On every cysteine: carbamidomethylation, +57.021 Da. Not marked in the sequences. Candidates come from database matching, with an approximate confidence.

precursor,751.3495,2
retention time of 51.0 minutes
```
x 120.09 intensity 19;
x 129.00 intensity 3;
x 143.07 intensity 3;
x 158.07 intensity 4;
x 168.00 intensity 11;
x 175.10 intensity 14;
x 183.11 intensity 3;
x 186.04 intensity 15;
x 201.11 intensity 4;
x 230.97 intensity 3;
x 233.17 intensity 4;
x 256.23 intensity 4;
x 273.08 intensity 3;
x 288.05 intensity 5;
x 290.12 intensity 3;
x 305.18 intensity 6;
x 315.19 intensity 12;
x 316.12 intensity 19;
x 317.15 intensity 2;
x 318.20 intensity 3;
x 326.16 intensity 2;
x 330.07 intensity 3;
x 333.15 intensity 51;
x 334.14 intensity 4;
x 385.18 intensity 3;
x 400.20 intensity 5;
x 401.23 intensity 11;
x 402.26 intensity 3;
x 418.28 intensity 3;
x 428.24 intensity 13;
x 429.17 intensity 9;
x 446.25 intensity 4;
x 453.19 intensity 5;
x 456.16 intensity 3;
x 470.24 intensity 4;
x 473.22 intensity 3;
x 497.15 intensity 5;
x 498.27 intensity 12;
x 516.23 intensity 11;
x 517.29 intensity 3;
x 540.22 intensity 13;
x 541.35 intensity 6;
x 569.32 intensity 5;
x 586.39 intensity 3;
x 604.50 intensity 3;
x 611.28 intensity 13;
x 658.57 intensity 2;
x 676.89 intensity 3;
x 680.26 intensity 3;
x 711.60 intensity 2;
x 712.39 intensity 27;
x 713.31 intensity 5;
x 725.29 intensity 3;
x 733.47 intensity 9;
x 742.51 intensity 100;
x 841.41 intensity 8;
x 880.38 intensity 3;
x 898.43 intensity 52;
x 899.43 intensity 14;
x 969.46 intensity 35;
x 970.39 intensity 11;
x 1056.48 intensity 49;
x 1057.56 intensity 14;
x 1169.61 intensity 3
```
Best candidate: QGFLSAGETASYDR
Confidence in the match: 0.99
Mods: none
Elemental formula: C64H96N18O24
Mass error: -0.0 ppm
Matched intensity: 80%
Backbone bonds with an ion: 12 of 13
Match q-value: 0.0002
Identified fragments:
120.09  Imm-F
168.00  b2-H2O
175.10  y1
186.04  b2
273.08  y2-NH3
290.12  y2
305.18  a3
315.19  b3-H2O
316.12  b3-NH3
333.15  b3
418.28  a4
428.24  b4-H2O
446.25  b4
453.19  y3
516.23  b5-NH3
517.29  b5-NH3 M+1
540.22  y4
541.35  y4 M+1
586.39  b6-H2O
611.28  y5
712.39  y6
713.31  y6 M+1
742.51  parent-H2O^2
841.41  y7
880.38  y8-H2O
898.43  y8
899.43  y8 M+1
969.46  y9
970.39  y9 M+1
1056.48  y10
1057.56  y10 M+1
1169.61  y11

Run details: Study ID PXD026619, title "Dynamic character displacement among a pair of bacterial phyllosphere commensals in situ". Species in the dataset: Rhizobium sp. Leaf68 and Sphingomonas sp. Leaf257. Two leaf commensal bacteria, Sphingomonas Leaf257 and Rhizobium Leaf68, were recovered from Arabidopsis phyllosphere after mono- or co-colonization and their proteomes compared. Growth on agar served as a reference to in planta conditions. The aim was to test whether co-occurrence shifts proteome allocation. Digest: trypsin. Instrument used: Orbitrap Fusion. Fragmentation used: HCD. Fragments were measured at unit resolution, so match them within 0.5 m/z.